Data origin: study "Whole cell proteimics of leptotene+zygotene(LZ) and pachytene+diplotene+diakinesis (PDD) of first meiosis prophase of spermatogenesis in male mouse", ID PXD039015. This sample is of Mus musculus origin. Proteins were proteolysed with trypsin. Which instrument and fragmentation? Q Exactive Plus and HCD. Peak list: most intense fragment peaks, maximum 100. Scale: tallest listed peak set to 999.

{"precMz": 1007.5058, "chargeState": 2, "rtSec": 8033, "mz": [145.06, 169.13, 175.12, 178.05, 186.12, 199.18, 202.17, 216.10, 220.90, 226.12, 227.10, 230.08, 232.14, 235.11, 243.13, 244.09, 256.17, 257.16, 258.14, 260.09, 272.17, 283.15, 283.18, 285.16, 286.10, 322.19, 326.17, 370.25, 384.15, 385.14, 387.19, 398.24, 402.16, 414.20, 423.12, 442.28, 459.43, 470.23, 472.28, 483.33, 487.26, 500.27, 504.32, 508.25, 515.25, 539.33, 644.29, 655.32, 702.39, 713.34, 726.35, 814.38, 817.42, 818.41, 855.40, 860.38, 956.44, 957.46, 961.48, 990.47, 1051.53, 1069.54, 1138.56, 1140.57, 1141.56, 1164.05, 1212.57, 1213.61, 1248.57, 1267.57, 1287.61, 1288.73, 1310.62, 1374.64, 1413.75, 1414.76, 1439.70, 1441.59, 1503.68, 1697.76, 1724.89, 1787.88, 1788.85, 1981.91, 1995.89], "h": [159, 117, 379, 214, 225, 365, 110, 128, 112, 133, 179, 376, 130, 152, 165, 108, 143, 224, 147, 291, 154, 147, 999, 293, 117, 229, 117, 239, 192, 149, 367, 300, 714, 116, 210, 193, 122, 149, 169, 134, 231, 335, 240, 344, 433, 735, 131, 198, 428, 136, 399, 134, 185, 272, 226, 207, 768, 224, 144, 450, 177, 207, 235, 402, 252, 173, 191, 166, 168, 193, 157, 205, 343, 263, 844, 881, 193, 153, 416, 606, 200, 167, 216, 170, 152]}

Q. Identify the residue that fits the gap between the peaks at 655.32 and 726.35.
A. A gap of 71.03 fits alanine (A), residue mass 71.04.

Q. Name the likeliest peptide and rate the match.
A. LLGGGIESM[+15.9949]AITEAFGEFR, 0.99

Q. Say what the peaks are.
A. {"175.12": "y1", "199.18": "a2", "285.16": "LGGG internal", "322.19": "y2", "370.25": "a5", "387.19": "GIES internal", "398.24": "b5", "508.25": "y4", "655.32": "y5", "726.35": "y6", "855.40": "y7", "956.44": "y8", "1051.53": "y9-H2O", "1069.54": "y9", "1140.57": "y10", "1287.61": "y11", "1374.64": "y12", "1503.68": "y13"}